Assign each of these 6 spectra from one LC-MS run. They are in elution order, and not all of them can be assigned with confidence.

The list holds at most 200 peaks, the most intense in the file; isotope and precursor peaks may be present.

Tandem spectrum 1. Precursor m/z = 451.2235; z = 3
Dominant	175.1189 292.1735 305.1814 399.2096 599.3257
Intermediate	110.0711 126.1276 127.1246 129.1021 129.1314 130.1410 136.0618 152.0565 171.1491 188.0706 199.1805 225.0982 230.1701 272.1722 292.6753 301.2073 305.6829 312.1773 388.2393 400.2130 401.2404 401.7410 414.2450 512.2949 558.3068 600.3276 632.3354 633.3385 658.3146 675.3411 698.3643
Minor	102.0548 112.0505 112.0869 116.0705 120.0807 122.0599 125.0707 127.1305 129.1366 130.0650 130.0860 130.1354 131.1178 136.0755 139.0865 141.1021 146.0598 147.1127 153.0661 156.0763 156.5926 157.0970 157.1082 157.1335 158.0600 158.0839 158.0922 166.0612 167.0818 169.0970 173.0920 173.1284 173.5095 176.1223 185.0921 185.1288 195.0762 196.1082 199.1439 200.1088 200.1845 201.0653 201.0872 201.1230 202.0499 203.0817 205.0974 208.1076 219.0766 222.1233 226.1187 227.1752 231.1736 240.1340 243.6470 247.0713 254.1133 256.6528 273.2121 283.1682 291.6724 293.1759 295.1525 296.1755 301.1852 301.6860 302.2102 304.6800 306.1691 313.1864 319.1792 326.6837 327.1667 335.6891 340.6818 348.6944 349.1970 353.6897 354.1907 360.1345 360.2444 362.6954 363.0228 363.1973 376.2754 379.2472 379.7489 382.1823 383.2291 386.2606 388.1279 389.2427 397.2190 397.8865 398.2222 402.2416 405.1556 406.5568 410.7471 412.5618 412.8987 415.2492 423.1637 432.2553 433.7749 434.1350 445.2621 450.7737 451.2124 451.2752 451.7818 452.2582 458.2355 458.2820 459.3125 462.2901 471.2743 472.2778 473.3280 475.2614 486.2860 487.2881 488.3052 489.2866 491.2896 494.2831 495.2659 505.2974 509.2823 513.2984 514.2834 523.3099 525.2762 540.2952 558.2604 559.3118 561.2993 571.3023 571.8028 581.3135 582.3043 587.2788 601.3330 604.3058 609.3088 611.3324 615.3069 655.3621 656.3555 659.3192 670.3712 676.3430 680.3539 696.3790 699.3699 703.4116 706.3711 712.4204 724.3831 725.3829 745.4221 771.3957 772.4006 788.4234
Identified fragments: y1 +R = 175.1189; y2 +H = 312.1773; y2++ = 156.5926; y3 +S = 399.2096; y3++ = 200.1088; y4 +L = 512.2949; y4++ = 256.6528; y5 +S = 599.3257; y6 +P = 696.3790; y6++ = 348.6944; b1 +(+229.16)-A = 301.2073; b2 +S = 388.2393; b3 +T = 489.2866; y1-H2O = 157.1082; y1-NH3 = 158.0922; y2-NH3 = 295.1525; y3-NH3 = 382.1823; y4-H2O = 494.2831; y4-NH3 = 495.2659; y5-H2O = 581.3135; y5-NH3 = 582.3043; b3-H2O = 471.2743; b4-H3PO4 = 558.3068; b5-H3PO4 = 655.3621; a1 = 273.2121; a2 = 360.2444; H immonium = 110.0711; R-NH3 immonium = 112.0869; whole tag = 230.1701; reporter = 126.1276; reporter = 127.1246; reporter = 127.1305; reporter = 129.1314; reporter = 129.1366; reporter = 130.1354; reporter = 130.1410; y1 isotope = 176.1223; whole tag isotope = 231.1736; b1 isotope = 302.2102; y6++ isotope = 349.1970; b2 isotope = 389.2427; y3 isotope = 400.2130; b3-H2O isotope = 472.2778; y4 isotope = 513.2984; b4-H3PO4 isotope = 559.3118; y5 isotope = 600.3276; y5 2nd isotope = 601.3330
Putative peptide: (+229.16)-ASTS(+79.97)PSLSHR
Certainty: 60%
Also possible: (+229.16)-AST(+79.97)SPSLSHR, probability 35%

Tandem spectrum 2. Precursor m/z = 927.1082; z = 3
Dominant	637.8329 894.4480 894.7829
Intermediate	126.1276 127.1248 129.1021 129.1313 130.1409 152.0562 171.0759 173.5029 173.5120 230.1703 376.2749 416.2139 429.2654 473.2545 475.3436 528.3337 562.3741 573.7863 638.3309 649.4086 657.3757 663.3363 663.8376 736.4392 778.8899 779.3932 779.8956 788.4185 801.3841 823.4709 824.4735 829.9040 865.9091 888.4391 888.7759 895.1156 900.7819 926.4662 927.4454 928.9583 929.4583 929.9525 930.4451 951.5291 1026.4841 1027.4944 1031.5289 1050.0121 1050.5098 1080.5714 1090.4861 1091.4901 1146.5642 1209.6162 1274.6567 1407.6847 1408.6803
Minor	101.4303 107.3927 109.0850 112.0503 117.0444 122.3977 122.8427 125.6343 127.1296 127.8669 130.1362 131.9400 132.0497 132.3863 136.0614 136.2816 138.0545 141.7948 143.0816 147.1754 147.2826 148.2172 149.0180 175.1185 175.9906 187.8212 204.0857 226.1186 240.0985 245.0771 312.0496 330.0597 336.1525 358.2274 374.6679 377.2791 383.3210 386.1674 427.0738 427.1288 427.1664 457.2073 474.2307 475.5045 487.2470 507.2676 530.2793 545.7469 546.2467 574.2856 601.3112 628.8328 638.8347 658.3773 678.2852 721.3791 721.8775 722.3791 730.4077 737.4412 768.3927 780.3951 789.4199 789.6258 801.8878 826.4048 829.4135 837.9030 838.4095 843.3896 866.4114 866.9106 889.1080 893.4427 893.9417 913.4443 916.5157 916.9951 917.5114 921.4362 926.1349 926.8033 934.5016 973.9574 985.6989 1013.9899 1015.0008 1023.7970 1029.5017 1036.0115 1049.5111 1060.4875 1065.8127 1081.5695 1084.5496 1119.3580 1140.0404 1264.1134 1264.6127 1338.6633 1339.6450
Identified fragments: -
Putative peptide: unidentified

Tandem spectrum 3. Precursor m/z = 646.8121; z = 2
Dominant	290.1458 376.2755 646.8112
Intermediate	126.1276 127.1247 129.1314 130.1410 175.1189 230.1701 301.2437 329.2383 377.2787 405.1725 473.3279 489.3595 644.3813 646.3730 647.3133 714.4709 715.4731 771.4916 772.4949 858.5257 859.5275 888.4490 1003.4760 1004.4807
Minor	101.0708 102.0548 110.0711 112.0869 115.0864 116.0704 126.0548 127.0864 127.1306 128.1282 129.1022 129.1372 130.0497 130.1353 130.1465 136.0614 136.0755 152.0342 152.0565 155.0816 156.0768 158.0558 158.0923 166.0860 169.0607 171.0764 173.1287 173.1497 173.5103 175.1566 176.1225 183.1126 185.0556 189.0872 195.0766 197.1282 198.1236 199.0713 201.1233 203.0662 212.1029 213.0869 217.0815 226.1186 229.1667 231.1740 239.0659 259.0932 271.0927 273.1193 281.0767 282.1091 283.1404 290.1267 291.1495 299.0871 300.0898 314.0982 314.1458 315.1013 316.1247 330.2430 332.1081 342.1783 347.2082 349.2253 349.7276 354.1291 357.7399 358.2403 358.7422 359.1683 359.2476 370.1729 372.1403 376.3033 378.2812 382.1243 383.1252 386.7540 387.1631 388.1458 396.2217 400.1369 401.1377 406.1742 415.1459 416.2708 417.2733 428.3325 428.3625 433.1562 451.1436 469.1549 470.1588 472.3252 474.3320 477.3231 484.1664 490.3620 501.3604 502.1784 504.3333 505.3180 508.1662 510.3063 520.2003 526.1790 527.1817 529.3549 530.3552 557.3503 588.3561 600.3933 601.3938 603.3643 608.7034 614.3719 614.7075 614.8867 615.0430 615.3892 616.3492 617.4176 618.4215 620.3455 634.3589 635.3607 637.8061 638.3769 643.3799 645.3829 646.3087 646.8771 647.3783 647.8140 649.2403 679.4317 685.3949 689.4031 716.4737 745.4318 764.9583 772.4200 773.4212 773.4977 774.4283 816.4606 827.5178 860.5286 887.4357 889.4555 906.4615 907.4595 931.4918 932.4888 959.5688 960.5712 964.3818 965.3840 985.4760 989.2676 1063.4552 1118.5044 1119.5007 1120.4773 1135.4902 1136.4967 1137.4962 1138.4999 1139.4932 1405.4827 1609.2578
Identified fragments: y1 +R = 175.1189; y2 +D = 290.1458; y3 +N(+0.98) = 405.1725; y4 +D = 520.2003; y5 +E = 649.2403; y8 +SLD = 964.3818; b1 +(+229.16)-V = 329.2383; b2 +S = 416.2708; b3 +L = 529.3549; b4 +D = 644.3813; b5 +E = 773.4212; b6 +D = 888.4490; b7 +N(+0.98) = 1003.4760; b8 +D = 1118.5044; y1-NH3 = 158.0923; y2-NH3 = 273.1193; y3-H2O = 387.1631; y3-NH3 = 388.1458; b7-H2O = 985.4760; a1 = 301.2437; a3 = 501.3604; a5 = 745.4318; prec-H2O++ = 637.8061; prec++ = 646.8112; int SL-CO = 173.1287; int SL-H2O = 183.1126; int SL = 201.1233; E immonium = 102.0548; R-NH3 immonium = 112.0869; whole tag = 230.1701; reporter = 126.1276; reporter = 127.1247; reporter = 127.1306; reporter = 128.1282; reporter = 129.1314; reporter = 129.1372; reporter = 130.1353; reporter = 130.1410; reporter = 130.1465; y1 isotope = 176.1225; whole tag isotope = 231.1740; y2 isotope = 291.1495; b1 isotope = 330.2430; y3 isotope = 406.1742; b2 isotope = 417.2733; b3 isotope = 530.3552; b4 isotope = 645.3829; prec++ isotope = 647.3133; prec++ 2nd isotope = 647.8140; b5 isotope = 774.4283; b6 isotope = 889.4555; y8 isotope = 965.3840; b7 isotope = 1004.4807; b8 isotope = 1119.5007
Putative peptide: (+229.16)-VSLDEDN(+0.98)DR
Certainty: 99%
Also possible: none in contention

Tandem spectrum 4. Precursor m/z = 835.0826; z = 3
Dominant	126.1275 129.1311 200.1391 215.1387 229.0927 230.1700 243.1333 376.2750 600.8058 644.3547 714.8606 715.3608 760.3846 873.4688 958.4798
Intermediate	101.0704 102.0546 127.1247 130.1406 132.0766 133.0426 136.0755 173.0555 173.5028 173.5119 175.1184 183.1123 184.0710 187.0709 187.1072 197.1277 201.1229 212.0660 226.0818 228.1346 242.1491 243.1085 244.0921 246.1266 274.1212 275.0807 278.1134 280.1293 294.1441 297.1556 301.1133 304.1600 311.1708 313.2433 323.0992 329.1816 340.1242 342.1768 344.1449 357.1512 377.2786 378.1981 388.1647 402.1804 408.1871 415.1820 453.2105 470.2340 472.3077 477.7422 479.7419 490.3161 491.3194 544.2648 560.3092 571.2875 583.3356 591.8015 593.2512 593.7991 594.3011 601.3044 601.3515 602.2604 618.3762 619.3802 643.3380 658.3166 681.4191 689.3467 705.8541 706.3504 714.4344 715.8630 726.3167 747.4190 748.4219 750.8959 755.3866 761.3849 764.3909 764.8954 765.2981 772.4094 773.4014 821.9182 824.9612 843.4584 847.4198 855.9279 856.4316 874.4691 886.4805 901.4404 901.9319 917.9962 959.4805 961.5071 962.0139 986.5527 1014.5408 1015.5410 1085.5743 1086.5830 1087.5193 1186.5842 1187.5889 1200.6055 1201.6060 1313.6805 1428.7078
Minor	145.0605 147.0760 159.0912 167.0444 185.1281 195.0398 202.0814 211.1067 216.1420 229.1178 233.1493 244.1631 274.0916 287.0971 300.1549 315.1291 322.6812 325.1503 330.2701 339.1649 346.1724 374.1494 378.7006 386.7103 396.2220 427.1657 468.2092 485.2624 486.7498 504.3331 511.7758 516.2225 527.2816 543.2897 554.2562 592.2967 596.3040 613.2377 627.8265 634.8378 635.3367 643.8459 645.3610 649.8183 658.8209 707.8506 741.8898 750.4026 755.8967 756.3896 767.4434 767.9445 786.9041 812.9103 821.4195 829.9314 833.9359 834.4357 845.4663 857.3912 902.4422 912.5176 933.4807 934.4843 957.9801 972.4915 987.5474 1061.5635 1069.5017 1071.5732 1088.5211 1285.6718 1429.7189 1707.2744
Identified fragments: y2 +LT = 233.1493; b2 +LE = 243.1333; b3 +G = 300.1549; b5 +GK(+229.16) = 714.4344; b7 +GD = 886.4805; b8 +Q = 1014.5408; b9 +A = 1085.5743; b9++ = 543.2897; b10 +D = 1200.6055; b10++ = 600.8058; b11 +L = 1313.6805; b12 +D = 1428.7078; b12++ = 714.8606; b13++ +V = 764.3909; b14++ +N = 821.4195; b15++ +C(+57.02) = 901.4404; b16++ +L = 957.9801; y1-H2O = 102.0546; y3-H2O = 329.1816; y5-H2O = 571.2875; b4-H2O = 339.1649; b10-H2O++ = 591.8015; b12-H2O++ = 705.8541; b13-H2O++ = 755.3866; b14-NH3++ = 812.9103; a2 = 215.1387; int EGG-H2O = 226.0818; int EGG = 244.0921; int GDQ = 301.1133; int DQA = 315.1291; int NNL = 342.1768; int DLD = 344.1449; int QNN = 357.1512; int VNC(+57.02) = 374.1494; int NC(+57.02)L = 388.1647; int C(+57.02)LQ = 402.1804; int ADLD = 415.1820; int LQNN = 470.2340; int GGK(+229.16) = 472.3077; int NC(+57.02)LQ = 516.2225; int EGGK(+229.16) = 601.3515; Q immonium = 101.0704; C(cam) immonium = 133.0426; whole tag = 230.1700; reporter = 126.1275; reporter = 127.1247; reporter = 129.1311; reporter = 130.1406; a2 isotope = 216.1420; b10++ isotope = 601.3044; b12-H2O++ isotope = 706.3504; b12++ isotope = 715.3608; b12++ 2nd isotope = 715.8630; b13++ isotope = 764.8954; b8 isotope = 1015.5410; b10 isotope = 1201.6060; b12 isotope = 1429.7189
Putative peptide: LEGGK(+229.16)GDQADLDVNC(+57.02)LQNNLT
Certainty: 85%
Also possible: something unlisted, probability 15%

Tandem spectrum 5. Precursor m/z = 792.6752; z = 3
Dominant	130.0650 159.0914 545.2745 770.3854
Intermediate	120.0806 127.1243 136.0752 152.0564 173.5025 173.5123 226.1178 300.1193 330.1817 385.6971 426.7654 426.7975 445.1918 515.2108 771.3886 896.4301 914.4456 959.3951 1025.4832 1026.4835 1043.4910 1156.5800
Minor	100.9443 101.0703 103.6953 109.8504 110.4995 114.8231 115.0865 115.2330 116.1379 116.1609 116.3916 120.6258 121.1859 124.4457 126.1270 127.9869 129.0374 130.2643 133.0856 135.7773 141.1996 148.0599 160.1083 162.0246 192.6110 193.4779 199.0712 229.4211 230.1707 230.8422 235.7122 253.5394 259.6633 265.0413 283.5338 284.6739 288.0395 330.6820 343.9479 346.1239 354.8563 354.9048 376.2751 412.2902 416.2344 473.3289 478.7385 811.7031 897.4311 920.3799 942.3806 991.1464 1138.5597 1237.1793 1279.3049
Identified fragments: y1 +E = 148.0599; b2 +(+229.16)-AD = 416.2344; b3 +E = 545.2745; b5 +PQ = 770.3854; b7 +WS = 1043.4910; b8 +L = 1156.5800; y3-H3PO4 = 346.1239; y4-H3PO4 = 445.1918; y9-H3PO4 = 959.3951; b7-H2O = 1025.4832; b8-H2O = 1138.5597; int PQ = 226.1178; int PSD = 300.1193; int PSDSQ = 515.2108; Q immonium = 101.0703; Y immonium = 136.0752; W immonium = 159.0914; whole tag = 230.1707; reporter = 126.1270; reporter = 127.1243; b5 isotope = 771.3886; b7-H2O isotope = 1026.4835
Putative peptide: (+229.16)-ADEPQWSLYPSDSQVS(+79.97)EE
Certainty: 65%
Also possible: (+229.16)-ADEPQWSLYPS(+79.97)DSQVSEE, probability 15%; (+229.16)-ADEPQWSLYPSDS(+79.97)QVSEE, probability 10%

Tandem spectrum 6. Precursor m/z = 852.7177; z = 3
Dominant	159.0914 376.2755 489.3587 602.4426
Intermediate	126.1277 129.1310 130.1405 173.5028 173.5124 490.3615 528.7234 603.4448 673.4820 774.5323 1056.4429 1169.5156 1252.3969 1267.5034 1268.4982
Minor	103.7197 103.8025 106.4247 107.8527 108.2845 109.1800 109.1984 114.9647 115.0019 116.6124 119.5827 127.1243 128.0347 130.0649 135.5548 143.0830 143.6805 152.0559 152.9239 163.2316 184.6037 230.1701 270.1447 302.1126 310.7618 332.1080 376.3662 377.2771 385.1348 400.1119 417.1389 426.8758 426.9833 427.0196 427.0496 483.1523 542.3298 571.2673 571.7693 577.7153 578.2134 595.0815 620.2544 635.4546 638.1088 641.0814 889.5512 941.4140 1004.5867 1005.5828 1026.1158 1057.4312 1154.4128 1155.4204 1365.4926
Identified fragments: y1 +K(+229.16) = 376.2755; y2 +I = 489.3587; y3 +L = 602.4426; y4 +A = 673.4820; y5 +T = 774.5323; y6 +D = 889.5512; y7 +D = 1004.5867; b9 = 1252.3969; b10 +I = 1365.4926; b9-H3PO4 = 1154.4128; b10-H3PO4 = 1267.5034; int WD = 302.1126; int DDT = 332.1080; int WDD = 417.1389; W immonium = 159.0914; whole tag = 230.1701; reporter = 126.1277; reporter = 127.1243; reporter = 129.1310; reporter = 130.1405; y1 isotope = 377.2771; y2 isotope = 490.3615; y3 isotope = 603.4448; y7 isotope = 1005.5828; b9-H3PO4 isotope = 1155.4204; b10-H3PO4 isotope = 1268.4982
Putative peptide: (+229.16)-GTGQS(+79.97)DDS(+79.97)DIWDDTALIK(+229.16) picked at isotope +1
Certainty: 70%
Also possible: (+229.16)-GT(+79.97)GQS(+79.97)DDSDIWDDTALIK(+229.16) picked at isotope +1, probability 15%; (+229.16)-GT(+79.97)GQSDDS(+79.97)DIWDDTALIK(+229.16) picked at isotope +1, probability 10%

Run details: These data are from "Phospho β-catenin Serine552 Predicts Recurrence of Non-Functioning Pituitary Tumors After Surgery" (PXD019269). The material is from Homo sapiens. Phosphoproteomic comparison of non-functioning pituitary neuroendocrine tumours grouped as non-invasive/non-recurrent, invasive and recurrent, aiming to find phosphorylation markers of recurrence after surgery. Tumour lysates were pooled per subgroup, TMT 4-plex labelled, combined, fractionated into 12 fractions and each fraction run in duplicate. Experimental condition: material: pituitary tumour tissue; clinical group: non-functioning pituitary tumour; extract: TiO2 phosphopeptide enrichment; tmt channels: non-invasive/non-recurrent (126), invasive (127, 129), recurrent (130); fraction: bRPLC fraction 7. Proteins were subjected to digestion with trypsin. For these measurements the instrument was LTQ Orbitrap and fragmentation was done by HCD.